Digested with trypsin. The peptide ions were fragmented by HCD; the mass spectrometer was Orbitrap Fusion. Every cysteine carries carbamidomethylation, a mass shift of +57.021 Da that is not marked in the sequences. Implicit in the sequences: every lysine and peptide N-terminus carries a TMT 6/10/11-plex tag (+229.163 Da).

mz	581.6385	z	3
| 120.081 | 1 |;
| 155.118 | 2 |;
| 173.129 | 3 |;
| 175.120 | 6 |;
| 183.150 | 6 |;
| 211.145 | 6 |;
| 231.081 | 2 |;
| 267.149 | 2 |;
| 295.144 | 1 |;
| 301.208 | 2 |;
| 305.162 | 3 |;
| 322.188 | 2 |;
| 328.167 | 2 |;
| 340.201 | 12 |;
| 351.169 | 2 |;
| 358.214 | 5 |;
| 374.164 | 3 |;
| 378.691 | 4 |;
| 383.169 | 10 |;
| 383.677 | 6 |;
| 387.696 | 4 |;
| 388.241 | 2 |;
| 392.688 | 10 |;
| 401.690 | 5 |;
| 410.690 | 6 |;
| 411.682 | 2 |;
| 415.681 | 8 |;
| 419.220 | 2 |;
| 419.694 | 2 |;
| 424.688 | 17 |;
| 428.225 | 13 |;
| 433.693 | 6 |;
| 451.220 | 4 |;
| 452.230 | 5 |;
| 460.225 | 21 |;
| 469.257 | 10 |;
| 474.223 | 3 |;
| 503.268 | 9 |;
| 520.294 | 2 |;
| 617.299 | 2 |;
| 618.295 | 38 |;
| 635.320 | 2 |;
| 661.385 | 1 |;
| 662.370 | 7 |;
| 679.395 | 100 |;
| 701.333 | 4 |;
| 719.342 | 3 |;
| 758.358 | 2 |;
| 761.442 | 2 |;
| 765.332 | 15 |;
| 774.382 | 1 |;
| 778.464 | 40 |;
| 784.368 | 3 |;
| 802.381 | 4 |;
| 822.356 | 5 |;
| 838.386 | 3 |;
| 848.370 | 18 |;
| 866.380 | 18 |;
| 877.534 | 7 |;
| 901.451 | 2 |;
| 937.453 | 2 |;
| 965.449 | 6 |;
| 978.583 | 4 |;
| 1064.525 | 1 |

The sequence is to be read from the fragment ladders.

Precursor m/z 581.6385, charge 3+, neutral mass 1741.894 Da.

y-ion series, C-terminus onward, starting at 19.018 (water plus a proton):
y1 175.120: +156.102 = R
y2 322.188: +147.068 = F
y3 469.257: +147.069 = F
y5 679.395: +210.138 = a gap that fits L/I + P (order open)
y6 778.464: +99.069 = V
y7 877.534: +99.070 = V
y8 978.583: +101.049 = T
Interval from the last y ion to the full peptide (MH+): 764.32 = a gap (residues unknown)

Reading the b ions from the N-terminus, with a proton (1.007) as the start:
b1 301.208: +300.201 = A with the terminal +229.16
b2 388.241: +87.033 = S
b3 503.268: +115.027 = D
b4 618.295: +115.027 = D
b5 765.332: +147.037 = M(+15.99)
b6 866.380: +101.048 = T
b7 965.449: +99.069 = V
b8 1064.525: +99.076 = V

Putting the steps together: ASDDM(ox)TVV[210.138]FFR. This is not a full sequence.

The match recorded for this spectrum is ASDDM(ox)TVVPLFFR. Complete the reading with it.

PL weighs 210.137, for the gap of 210.138.
Its calculated mass is 1741.891 Da, and the precursor gives 1741.894.

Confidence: high, 99%
Labelled peaks:
120.081 imm F
175.120 y1
183.150 internal-PL-CO
211.145 internal-PL
267.149 internal-FF-CO
295.144 internal-FF
301.208 b1
305.162 y2-NH3
322.188 y2
340.201 y5^2+
358.214 internal-PLF
388.241 b2
452.230 y3-NH3
469.257 y3
503.268 b3
618.295 b4
662.370 y5-NH3
679.395 y5
701.333 b5-CH4SO
761.442 y6-NH3
765.332 b5
778.464 y6
802.381 b6-CH4SO
838.386 a6
848.370 b6-H2O
866.380 b6
877.534 y7
901.451 b7-CH4SO
937.453 a7
965.449 b7
978.583 y8
1064.525 b8